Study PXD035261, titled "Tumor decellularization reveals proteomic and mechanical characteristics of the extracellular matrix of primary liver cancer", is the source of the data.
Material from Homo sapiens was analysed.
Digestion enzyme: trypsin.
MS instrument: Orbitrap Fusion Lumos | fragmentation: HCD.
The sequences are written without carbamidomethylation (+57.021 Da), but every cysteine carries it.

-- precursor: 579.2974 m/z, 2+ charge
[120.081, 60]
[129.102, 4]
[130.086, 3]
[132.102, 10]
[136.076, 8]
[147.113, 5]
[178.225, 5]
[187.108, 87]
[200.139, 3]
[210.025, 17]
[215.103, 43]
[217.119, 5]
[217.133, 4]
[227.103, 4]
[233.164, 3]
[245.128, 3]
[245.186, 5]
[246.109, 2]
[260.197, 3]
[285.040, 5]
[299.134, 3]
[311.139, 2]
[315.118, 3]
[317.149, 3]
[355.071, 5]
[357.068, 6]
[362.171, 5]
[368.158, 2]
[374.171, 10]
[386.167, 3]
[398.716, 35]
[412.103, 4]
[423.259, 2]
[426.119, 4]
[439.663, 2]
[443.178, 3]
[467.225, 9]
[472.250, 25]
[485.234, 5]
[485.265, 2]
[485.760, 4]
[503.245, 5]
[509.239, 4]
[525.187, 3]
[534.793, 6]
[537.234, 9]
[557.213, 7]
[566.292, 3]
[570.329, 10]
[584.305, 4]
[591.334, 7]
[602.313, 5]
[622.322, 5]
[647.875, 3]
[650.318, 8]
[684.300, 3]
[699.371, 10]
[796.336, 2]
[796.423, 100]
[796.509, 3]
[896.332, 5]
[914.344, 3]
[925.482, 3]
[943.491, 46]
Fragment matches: 147.113: y1; 260.197: y2; 423.259: y3; 570.329: y4; 699.371: y5; 796.423: y6; 398.716: y6^2; 943.491: y7; 472.250: y7^2; 215.103: b2; 362.171: b3; 129.102: y1-H2O; 130.086: y1-NH3; 925.482: y7-H2O; 187.108: a2; 217.133: internal FP-CO; 227.103: internal PE; 245.128: internal FP; 311.139: internal FY; 374.171: internal FPE; 537.234: internal PEFY; 650.318: internal PEFYL; 120.081: F immonium; 136.076: Y immonium
Call: DVFPEFYLK
Probability correct: 99%
Mods: none
Elemental formula: C58H80N10O15
Mass error: -0.2 ppm
Backbone bonds with an ion: 7 of 8
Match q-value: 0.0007
Species: Homo sapiens
Precursor neutral mass: 1156.580 Da